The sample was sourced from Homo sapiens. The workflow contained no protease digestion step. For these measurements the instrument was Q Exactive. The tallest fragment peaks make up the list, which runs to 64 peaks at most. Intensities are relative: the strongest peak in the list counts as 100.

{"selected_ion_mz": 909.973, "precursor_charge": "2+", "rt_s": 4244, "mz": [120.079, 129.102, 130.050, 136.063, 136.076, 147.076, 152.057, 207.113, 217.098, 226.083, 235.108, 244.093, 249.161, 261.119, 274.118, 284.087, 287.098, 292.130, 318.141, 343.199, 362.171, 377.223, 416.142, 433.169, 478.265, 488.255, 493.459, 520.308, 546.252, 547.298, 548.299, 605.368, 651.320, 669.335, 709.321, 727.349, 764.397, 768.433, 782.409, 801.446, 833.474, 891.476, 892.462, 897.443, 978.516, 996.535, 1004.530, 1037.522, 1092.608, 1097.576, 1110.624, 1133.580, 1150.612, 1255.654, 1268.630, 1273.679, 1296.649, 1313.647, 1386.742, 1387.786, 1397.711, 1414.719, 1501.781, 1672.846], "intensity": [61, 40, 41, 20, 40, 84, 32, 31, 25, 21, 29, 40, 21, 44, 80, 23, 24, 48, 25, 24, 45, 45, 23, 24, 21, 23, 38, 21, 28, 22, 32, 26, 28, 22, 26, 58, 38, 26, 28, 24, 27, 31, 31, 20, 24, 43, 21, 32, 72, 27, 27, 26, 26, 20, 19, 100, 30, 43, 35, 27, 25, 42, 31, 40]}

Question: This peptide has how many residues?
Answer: Residues: 16.

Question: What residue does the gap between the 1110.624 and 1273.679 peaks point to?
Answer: For a gap of 163.055, the match is tyrosine (Y), with residue mass 163.063.

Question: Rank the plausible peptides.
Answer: FSGLTYLKSLYLDGNQ [almost certain, 99%]

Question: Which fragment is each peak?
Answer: b11 1273.679, y1 147.076, b3-H2O 274.118, b10-H2O 1092.608, imm F 120.079, b3 292.130, y2 261.119, y12 1414.719, y1-NH3 130.050, y2-NH3 244.093, b15 1672.846, imm Y 136.076, y13++ 764.397, y9 1037.522, b13 1501.781, a2 207.113, y11-NH3 1296.649, b2 235.108, b7 782.409, y5 546.252, b6-H2O 651.320, b10 1110.624, y10 1150.612, y10-NH3 1133.580, y6 709.321, y3 318.141, y12-NH3 1397.711, b2-H2O 217.098, y4 433.169, int. DGN 287.098, b5-H2O 488.255, y4-NH3 416.142, b10-NH3++ 547.298, b6 669.335, b11-H2O 1255.654

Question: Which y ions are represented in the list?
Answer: y1, y2, y3, y4, y5, y6, y9, y10, y12 and y13.